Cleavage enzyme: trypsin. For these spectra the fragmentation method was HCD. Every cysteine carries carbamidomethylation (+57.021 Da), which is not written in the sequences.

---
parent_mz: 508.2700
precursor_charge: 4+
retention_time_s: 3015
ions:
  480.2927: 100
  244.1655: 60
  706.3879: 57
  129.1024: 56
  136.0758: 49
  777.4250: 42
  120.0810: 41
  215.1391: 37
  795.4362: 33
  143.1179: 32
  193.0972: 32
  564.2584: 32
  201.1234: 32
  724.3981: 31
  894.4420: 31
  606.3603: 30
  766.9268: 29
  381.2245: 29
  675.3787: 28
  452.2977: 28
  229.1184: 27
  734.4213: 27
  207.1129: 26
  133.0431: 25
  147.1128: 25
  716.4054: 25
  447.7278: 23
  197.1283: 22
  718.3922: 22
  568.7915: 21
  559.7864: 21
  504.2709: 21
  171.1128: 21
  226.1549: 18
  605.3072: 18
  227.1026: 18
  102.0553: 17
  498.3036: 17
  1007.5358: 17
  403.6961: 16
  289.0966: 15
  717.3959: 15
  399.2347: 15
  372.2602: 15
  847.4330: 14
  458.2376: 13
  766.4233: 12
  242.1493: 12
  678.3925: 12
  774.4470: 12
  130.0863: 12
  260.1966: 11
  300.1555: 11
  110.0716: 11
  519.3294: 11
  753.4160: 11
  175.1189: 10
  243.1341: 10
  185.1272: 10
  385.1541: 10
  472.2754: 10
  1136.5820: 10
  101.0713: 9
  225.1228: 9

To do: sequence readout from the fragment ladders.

Precursor at m/z 508.2700 and 4+, hence neutral mass 2029.051 Da.

y ladder as read from the C-terminus, with water plus a proton (19.018) as the base:
y1 147.1128: +128.0950 = K
y2 244.1655: +97.0527 = P
y3 372.2602: +128.0947 = K
y4 519.3294: +147.0692 = F
y5 606.3603: +87.0309 = S
y6 734.4213: +128.0610 = Q
y7 894.4420: +160.0207 = C(+57.02)
y8 1007.5358: +113.0938 = L/I
y9 1136.5820: +129.0462 = E
The gap from the last y ion to the whole peptide (MH+) is 893.48, which corresponds to an unresolved gap

b ladder as read from the N-terminus, with a proton (1.007) as the base:
b2 243.1341: +242.1268 = a gap that fits E + L/I, or K + N (order open)
b3 399.2347: +156.1006 = R
b4 498.3036: +99.0689 = V
b6 724.3981: +226.0945 = a gap that fits E + P (order open)
b7 795.4362: +71.0381 = A

From b 795.4362, y 1136.5820 and the neutral mass: 99.05 = V

Together the steps give [242.1268 Da]RV[226.0945 Da]AVELCQSFKPK, with each open stretch written as its mass. Leu and Ile weigh the same, so both are written L.

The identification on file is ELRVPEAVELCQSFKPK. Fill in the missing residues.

242.1268 Da is EL, whose residues add up to 242.127.
226.0945 Da is PE, whose residues add up to 226.095.
Whole peptide: calculated 2029.067 Da, measured 2029.051.

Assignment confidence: fairly high, 90%
Peaks accounted for: 147.1128 = y_1, 244.1655 = y_2, 372.2602 = y_3, 519.3294 = y_4, 606.3603 = y_5, 734.4213 = y_6, 894.4420 = y_7, 447.7278 = y_7^2, 1007.5358 = y_8, 504.2709 = y_8^2, 1136.5820 = y_9, 568.7915 = y_9^2, 243.1341 = b_2, 399.2347 = b_3, 498.3036 = b_4, 724.3981 = b_6, 795.4362 = b_7, 129.1024 = y_1-H2O, 130.0863 = y_1-NH3, 226.1549 = y_2-H2O, 716.4054 = y_6-H2O, 717.3959 = y_6-NH3, 559.7864 = y_9-H2O^2, 225.1228 = b_2-H2O, 381.2245 = b_3-H2O, 480.2927 = b_4-H2O, 706.3879 = b_6-H2O, 777.4250 = b_7-H2O, 102.0553 = a_1, 215.1391 = a_2, 143.1179 = internal AV-CO, 171.1128 = internal AV, 197.1283 = internal VP, 201.1234 = internal VE-CO, 227.1026 = internal PE, 229.1184 = internal VE, 289.0966 = internal CQ, 300.1555 = internal EAV, 101.0713 = immonium Q, 120.0810 = immonium F, 133.0431 = immonium C(cam)